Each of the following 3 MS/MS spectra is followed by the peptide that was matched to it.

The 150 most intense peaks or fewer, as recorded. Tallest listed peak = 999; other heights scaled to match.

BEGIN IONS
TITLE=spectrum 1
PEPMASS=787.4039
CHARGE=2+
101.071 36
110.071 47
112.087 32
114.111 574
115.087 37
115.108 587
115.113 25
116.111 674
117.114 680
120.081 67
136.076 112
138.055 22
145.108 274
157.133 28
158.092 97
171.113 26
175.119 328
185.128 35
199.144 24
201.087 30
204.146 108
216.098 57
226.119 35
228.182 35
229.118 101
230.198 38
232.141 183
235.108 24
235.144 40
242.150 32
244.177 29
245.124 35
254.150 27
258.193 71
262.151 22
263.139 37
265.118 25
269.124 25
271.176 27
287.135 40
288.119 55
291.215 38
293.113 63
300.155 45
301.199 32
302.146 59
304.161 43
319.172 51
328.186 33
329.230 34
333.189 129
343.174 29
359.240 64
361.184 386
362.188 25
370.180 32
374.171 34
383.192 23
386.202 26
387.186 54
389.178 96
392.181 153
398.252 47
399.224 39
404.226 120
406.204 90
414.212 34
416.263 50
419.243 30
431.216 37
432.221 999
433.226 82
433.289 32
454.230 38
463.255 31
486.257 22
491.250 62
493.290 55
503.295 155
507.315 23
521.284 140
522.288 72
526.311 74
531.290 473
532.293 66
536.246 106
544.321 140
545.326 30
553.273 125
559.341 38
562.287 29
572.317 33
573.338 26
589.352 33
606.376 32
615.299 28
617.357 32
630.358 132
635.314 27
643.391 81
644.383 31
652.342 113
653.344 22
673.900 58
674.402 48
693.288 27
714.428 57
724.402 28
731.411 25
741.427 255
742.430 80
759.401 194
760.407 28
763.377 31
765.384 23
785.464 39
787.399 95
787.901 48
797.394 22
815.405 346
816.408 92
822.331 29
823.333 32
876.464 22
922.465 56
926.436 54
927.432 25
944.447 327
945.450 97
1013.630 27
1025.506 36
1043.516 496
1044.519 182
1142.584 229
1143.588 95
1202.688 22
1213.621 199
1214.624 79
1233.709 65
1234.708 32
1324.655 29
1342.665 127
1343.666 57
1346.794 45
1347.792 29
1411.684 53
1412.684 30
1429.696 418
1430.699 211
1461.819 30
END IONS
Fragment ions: 112.09 [imm(R-NH3)], 114.11 [tag reporter], 115.11 [tag reporter], 115.11 [tag reporter], 116.11 [tag reporter], 117.11 [tag reporter], 120.08 [imm(F)], 136.08 [imm(Y)], 145.11 [cleaved tag], 158.09 [y(1)-NH3], 171.11 [AV internal], 175.12 [y(1)], 199.14 [VV internal], 201.09 [EA internal], 204.15 [a(1)], 229.12 [VE internal], 232.14 [b(1)], 235.11 [FS internal], 235.14 [YV-CO internal], 245.12 [y(2)-NH3], 262.15 [y(2)], 263.14 [YV internal], 265.12 [EY-CO internal], 293.11 [EY internal], 300.16 [EAV internal], 302.15 [y(3)-NH3], 319.17 [y(3)], 328.19 [VVE internal], 333.19 [a(2)], 343.17 [b(2)-H2O], 361.18 [b(2)], 362.19 [b(2) isotope], 374.17 [VEY-H2O internal], 389.18 [y(4)-NH3], 392.18 [VEY internal], 399.22 [EAVV internal], 404.23 [a(3)], 406.20 [y(4)], 414.21 [b(3)-H2O], 432.22 [b(3)], 433.23 [b(3) isotope], 491.25 [VVEY internal], 503.30 [a(4)], 531.29 [b(4)], 532.29 [b(4) isotope], 536.25 [y(5)-NH3], 553.27 [y(5)], 630.36 [b(5)], 635.31 [y(6)-NH3], 652.34 [y(6)], 653.34 [y(6) isotope], 731.41 [a(6)], 759.40 [b(6)], 760.41 [b(6) isotope], 787.40 [precursor++], 787.90 [precursor++ isotope], 797.39 [y(7)-H2O], 815.41 [y(7)], 816.41 [y(7) isotope], 922.47 [b(7)], 926.44 [y(8)-H2O], 927.43 [y(8)-H2O isotope], 944.45 [y(8)], 945.45 [y(8) isotope], 1025.51 [y(9)-H2O], 1043.52 [y(9)], 1044.52 [y(9) isotope], 1142.58 [y(10)], 1143.59 [y(10) isotope], 1213.62 [y(11)], 1214.62 [y(11) isotope], 1324.66 [y(12)-H2O], 1342.67 [y(12)], 1343.67 [y(12) isotope]
Top hit: (itraq4)-SEAVVEYVFSGSR - very strong
From protein: Staphylococcal nuclease domain-containing protein 1 (Snd1, Q78PY7)
Position in protein: 527-539
Order not shown by the fragments: none

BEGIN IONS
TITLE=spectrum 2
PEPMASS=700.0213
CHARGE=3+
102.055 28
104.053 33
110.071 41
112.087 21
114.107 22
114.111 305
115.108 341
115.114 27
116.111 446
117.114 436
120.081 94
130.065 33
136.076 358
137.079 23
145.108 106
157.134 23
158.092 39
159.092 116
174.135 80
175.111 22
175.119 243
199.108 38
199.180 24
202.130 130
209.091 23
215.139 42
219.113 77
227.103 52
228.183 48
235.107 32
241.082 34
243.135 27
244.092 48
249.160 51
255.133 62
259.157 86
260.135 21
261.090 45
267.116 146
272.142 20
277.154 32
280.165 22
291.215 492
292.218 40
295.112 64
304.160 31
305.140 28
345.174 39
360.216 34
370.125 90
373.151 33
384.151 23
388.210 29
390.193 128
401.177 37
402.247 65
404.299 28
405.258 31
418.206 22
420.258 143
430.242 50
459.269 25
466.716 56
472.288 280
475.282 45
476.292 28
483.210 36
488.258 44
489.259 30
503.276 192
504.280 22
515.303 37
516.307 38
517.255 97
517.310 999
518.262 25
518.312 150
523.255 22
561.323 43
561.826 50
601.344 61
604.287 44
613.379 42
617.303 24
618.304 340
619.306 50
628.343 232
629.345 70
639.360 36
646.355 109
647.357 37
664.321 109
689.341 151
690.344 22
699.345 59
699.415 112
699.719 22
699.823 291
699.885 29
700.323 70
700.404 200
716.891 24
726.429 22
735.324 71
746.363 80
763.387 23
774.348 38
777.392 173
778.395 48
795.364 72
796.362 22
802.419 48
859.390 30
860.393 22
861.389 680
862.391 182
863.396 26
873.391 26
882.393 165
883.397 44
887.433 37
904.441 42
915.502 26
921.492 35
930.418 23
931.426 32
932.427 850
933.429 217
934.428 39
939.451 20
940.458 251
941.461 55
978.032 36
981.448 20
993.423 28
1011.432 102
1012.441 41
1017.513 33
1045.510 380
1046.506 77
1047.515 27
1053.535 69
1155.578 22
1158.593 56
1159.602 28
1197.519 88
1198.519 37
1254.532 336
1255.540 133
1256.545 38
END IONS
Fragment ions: 102.06 [imm(E)], 104.05 [imm(M)], 114.11 [tag reporter], 114.11 [tag reporter], 115.11 [tag reporter], 115.11 [tag reporter], 116.11 [tag reporter], 117.11 [tag reporter], 136.08 [imm(Y)], 137.08 [imm(Y) isotope], 145.11 [cleaved tag], 199.11 [EP-CO internal], 209.09 [EP-H2O internal], 227.10 [EP internal], 244.09 [DAG internal], 249.16 [IY-CO internal], 261.09 [ME internal], 267.12 [YM-CO internal], 277.15 [IY internal], 291.22 [y(1)], 292.22 [y(1) isotope], 295.11 [YM internal], 390.19 [b(2)], 402.25 [y(2)-H2O], 420.26 [y(2)], 475.28 [a(3)], 503.28 [b(3)], 504.28 [b(3) isotope], 517.31 [y(3)], 518.31 [y(3) isotope], 618.30 [b(4)], 619.31 [b(4) isotope], 628.34 [y(4)-H2O], 629.35 [y(4)-H2O isotope], 646.36 [y(4)], 647.36 [y(4) isotope], 689.34 [b(5)], 690.34 [b(5) isotope], 746.36 [b(6)], 777.39 [y(5)], 778.40 [y(5) isotope], 861.39 [b(7)], 862.39 [b(7) isotope], 863.40 [b(7) 2nd isotope], 932.43 [b(8)], 933.43 [b(8) isotope], 934.43 [b(8) 2nd isotope], 940.46 [y(6)], 941.46 [y(6) isotope], 1017.51 [a(9)], 1045.51 [b(9)], 1046.51 [b(9) isotope], 1047.52 [b(9) 2nd isotope], 1053.54 [y(7)], 1158.59 [b(10)], 1159.60 [b(10) isotope]
Top hit: (itraq4)-NMIDAGDALIYMEPEK(itraq4) - very strong
From protein: Leucine--tRNA ligase, cytoplasmic (Lars1, Q8BMJ2)
Position in protein: 499-514
Order not shown by the fragments: N1-M2

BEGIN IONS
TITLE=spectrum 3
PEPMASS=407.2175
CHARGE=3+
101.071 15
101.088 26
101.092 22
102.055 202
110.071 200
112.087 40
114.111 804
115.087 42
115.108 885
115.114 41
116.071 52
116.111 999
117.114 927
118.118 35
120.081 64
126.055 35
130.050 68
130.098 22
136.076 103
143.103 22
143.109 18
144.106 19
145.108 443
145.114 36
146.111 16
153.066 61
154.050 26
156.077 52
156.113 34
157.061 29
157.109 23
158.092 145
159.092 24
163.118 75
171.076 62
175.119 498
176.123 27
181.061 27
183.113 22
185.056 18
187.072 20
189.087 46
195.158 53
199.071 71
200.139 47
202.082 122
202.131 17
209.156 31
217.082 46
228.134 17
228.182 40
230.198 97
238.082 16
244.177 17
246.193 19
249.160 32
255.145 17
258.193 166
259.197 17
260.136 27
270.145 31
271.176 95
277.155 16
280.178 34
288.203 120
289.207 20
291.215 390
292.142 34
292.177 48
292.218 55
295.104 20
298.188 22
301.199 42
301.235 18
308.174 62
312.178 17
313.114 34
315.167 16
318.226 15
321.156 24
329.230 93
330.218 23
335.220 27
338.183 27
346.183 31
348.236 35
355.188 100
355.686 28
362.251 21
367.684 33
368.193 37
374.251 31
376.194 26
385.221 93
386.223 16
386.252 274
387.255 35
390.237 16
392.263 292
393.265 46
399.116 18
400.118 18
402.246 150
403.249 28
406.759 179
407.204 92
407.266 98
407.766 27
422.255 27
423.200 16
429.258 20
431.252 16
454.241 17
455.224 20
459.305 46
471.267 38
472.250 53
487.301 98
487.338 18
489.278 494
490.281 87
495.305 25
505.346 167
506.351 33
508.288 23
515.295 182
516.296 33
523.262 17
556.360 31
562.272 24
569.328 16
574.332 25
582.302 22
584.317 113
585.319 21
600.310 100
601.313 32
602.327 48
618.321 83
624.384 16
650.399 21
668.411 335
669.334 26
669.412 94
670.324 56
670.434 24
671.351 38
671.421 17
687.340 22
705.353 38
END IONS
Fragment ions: 102.06 [imm(E)], 112.09 [imm(R-NH3)], 114.11 [tag reporter], 115.11 [tag reporter], 115.11 [tag reporter], 116.11 [tag reporter], 117.11 [tag reporter], 118.12 [tag reporter isotope], 145.11 [cleaved tag], 146.11 [cleaved tag isotope], 157.11 [y(1)-H2O], 158.09 [y(1)-NH3], 175.12 [y(1)], 176.12 [y(1) isotope], 230.20 [a(1)], 258.19 [b(1)], 259.20 [b(1) isotope], 271.18 [y(2)-NH3], 288.20 [y(2)], 289.21 [y(2) isotope], 301.24 [a(2)], 315.17 [SNL internal], 329.23 [b(2)], 385.22 [y(3)-NH3], 386.22 [y(3)-NH3 isotope], 386.25 [b(3)], 387.26 [b(3) isotope], 402.25 [y(3)], 403.25 [y(3) isotope], 471.27 [y(4)-H2O], 472.25 [y(4)-NH3], 487.30 [a(4)], 489.28 [y(4)], 490.28 [y(4) isotope], 515.30 [b(4)], 516.30 [b(4) isotope], 574.33 [a(5)], 584.32 [b(5)-H2O], 585.32 [b(5)-H2O isotope], 600.31 [y(5)-H2O], 601.31 [y(5)-H2O isotope], 602.33 [b(5)], 618.32 [y(5)], 687.34 [y(6)-H2O], 705.35 [y(6)]
Top hit: (itraq4)-LAGESESNLR - very strong
From protein: Transitional endoplasmic reticulum ATPase (Vcp, Q01853)
Position in protein: 278-287
Order not shown by the fragments: none

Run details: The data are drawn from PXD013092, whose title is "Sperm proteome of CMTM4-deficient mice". The sample was sourced from Mus musculus. Sample conditions: material: sperm; itraq mix: Cmtm4 knockout and wild type. Cleaved with trypsin. MS instrument: Q Exactive.